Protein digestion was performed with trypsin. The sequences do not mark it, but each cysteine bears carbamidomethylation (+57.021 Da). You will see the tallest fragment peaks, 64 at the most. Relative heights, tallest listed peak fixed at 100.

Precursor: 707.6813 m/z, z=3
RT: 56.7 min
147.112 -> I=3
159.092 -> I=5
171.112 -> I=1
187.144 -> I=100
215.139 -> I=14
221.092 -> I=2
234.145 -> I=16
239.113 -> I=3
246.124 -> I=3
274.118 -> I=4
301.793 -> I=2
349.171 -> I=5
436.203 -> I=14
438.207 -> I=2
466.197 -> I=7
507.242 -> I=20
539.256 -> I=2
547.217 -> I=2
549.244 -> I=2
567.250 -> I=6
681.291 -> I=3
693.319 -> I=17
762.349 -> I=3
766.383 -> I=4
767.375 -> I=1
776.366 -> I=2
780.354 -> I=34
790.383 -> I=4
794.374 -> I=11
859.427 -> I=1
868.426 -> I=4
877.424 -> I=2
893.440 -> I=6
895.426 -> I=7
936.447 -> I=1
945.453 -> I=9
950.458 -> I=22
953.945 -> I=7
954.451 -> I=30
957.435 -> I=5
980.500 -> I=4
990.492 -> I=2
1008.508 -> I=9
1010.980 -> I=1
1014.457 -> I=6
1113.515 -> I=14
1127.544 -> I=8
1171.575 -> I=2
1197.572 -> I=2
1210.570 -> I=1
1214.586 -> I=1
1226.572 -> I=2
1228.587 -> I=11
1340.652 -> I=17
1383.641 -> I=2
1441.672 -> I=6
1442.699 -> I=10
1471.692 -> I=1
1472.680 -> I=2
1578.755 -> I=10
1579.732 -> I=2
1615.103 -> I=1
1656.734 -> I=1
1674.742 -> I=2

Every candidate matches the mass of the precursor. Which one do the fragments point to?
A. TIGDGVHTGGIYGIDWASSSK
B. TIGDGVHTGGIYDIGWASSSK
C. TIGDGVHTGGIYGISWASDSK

C
The b and y ions that match come to 15 for A, 12 for B and 18 for C.

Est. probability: 99%
Annotated peaks: [(187.144, "a2"), (780.354, "y7"), (950.458, "y9"), (507.242, "y5"), (1340.652, "y13"), (693.319, "y6"), (234.145, "y2"), (215.139, "b2"), (1113.515, "y10"), (436.203, "y4"), (1228.587, "b13"), (1578.755, "y15"), (1008.508, "b11"), (953.945, "y19++"), (895.426, "b10"), (893.440, "y8"), (159.092, "W immonium"), (349.171, "y3"), (274.118, "internal SW"), (246.124, "internal SW-CO"), (147.112, "y1"), (762.349, "y7-H2O"), (239.113, "internal HT"), (877.424, "b10-H2O"), (1171.575, "b12"), (990.492, "b11-H2O"), (221.092, "internal YG"), (1210.570, "b13-H2O"), (171.112, "internal IG")]